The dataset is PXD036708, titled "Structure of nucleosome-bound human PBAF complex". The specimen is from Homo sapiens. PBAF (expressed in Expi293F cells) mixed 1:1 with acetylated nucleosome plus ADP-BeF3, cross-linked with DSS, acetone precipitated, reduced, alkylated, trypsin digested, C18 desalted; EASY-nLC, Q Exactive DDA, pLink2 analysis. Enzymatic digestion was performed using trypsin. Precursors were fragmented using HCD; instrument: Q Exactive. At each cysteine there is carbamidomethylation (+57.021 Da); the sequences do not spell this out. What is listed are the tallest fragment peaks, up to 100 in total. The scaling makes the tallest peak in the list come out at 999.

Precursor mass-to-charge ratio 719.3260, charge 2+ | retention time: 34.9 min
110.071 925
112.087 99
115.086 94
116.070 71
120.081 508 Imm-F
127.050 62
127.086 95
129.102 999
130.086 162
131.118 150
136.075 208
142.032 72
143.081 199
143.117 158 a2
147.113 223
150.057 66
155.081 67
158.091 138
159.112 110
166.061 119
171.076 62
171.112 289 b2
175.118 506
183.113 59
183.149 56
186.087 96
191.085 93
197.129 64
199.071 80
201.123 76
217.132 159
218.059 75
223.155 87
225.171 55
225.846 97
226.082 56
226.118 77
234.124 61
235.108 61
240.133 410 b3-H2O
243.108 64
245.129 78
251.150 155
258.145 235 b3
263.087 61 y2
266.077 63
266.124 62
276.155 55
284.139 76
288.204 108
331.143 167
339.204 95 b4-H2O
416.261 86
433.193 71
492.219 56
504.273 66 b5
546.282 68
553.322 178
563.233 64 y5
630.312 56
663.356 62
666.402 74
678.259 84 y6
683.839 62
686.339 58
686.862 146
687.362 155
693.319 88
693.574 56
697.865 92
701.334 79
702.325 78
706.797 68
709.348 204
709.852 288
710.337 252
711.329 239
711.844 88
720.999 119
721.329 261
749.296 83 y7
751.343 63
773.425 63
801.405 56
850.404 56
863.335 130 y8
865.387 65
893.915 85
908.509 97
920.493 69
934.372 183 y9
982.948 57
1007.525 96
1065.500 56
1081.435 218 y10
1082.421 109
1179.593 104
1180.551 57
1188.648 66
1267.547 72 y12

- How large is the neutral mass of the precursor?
  1436.637 Da, calculated as (m/z − 1.00728) × 2.

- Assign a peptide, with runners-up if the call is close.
  VASVFANADKGDDE
Probability correct: 99%
Lower-ranked matches: none

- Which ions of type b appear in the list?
  b2, b3 and b5.

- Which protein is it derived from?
  Protein polybromo-1 (PBRM1, Q86U86), residues 1097 to 1110.